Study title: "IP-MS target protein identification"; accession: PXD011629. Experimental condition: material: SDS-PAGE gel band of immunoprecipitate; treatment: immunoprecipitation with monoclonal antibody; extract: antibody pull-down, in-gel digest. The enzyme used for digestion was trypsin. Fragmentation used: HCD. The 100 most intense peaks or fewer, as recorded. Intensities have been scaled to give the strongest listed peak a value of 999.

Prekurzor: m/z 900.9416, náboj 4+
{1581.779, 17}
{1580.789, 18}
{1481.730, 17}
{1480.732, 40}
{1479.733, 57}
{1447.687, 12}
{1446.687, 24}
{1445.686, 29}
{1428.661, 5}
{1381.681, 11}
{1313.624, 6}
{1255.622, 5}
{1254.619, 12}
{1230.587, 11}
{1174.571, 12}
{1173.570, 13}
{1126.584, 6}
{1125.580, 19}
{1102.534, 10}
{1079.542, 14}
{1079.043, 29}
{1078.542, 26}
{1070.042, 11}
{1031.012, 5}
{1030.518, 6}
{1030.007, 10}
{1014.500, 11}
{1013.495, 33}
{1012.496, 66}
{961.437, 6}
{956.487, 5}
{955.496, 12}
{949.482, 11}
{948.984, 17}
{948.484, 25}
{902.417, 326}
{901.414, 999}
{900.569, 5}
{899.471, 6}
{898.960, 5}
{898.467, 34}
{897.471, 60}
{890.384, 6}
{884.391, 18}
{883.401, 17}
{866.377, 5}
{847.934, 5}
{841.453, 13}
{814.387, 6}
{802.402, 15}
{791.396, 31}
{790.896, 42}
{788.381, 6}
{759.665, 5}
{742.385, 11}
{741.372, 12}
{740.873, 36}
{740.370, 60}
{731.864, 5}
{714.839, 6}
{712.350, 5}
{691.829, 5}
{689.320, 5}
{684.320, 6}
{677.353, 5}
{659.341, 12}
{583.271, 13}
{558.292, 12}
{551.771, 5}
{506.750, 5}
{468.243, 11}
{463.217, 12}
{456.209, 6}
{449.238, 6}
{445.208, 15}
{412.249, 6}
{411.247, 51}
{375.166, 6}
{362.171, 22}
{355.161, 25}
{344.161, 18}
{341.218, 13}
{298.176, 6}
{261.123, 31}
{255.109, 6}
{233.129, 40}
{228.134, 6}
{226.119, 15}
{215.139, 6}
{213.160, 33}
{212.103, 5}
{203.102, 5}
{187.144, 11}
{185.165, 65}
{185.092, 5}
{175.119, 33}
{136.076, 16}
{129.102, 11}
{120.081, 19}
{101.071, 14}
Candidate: IVQTYHVNM(ox)AGTNPYTTITPQEIN(deam)GKWDHVR
Confidence: high, 99%
Also possible: none
Mods: oxidation on M9 and deamidation on N24 | Chemical formula: C159H242N44O50S | Error: -2.6 ppm | Share of listed intensity explained: 47% | Backbone bonds with an ion: 20 of 30 | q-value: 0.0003 | Protein: Alpha-actinin-1 (ACTN1, P12814) | Taxon: Homo sapiens | Neutral mass: 3599.737 Da
Interpreted peaks: 101.071 imm(Q); 136.076 imm(Y); 175.119 y(1); 185.092 internal TT-H2O; 185.165 a(2); 187.144 internal TI-CO; 203.102 internal TT; 212.103 internal NP; 213.160 b(2); 215.139 internal TI; 226.119 internal PQ; 228.134 internal VQ; 233.129 internal PY-CO; 261.123 internal PY; 341.218 b(3); 344.161 internal PYT-H2O; 355.161 internal PQE; 362.171 internal PYT; 375.166 internal NPY; 411.247 y(3); 412.249 y(3) isotope; 449.238 y(7)²⁺; 456.209 internal TPQE; 463.217 internal PYTT; 468.243 internal PQEI; 506.750 y(8)²⁺; 551.771 b(9)²⁺; 583.271 internal PQEIN(deam); 677.353 internal PYTTIT; 712.350 y(5); 714.839 b(13)-NH3²⁺; 731.864 y(12)-NH3²⁺; 740.370 y(12)²⁺; 740.873 y(12)²⁺ isotope; 741.372 y(12)²⁺ 2nd isotope; 742.385 b(6); 790.896 y(13)²⁺; 791.396 y(13)²⁺ isotope; 841.453 b(7); 897.471 y(7); 898.467 y(7) isotope; 899.471 y(7) 2nd isotope; 948.484 y(16)²⁺; 948.984 y(16)²⁺ isotope; 949.482 y(16)²⁺ 2nd isotope; 955.496 b(8); 1012.496 y(8); 1013.495 y(8) isotope; 1014.500 y(8) 2nd isotope; 1030.007 y(17)²⁺; 1078.542 y(18)²⁺; 1079.043 y(18)²⁺ isotope; 1079.542 y(18)²⁺ 2nd isotope; 1102.534 b(9); 1125.580 y(9); 1126.584 y(9) isotope; 1173.570 b(10); 1174.571 b(10) isotope; 1230.587 b(11); 1254.619 y(10); 1255.622 y(10) isotope; 1313.624 b(12)-H2O; 1381.681 b(13)-CH4SO; 1428.661 b(13)-NH3; 1445.686 b(13); 1446.687 b(13) isotope; 1447.687 b(13) 2nd isotope; 1479.733 y(12); 1480.732 y(12) isotope; 1481.730 y(12) 2nd isotope; 1580.789 y(13); 1581.779 y(13) isotope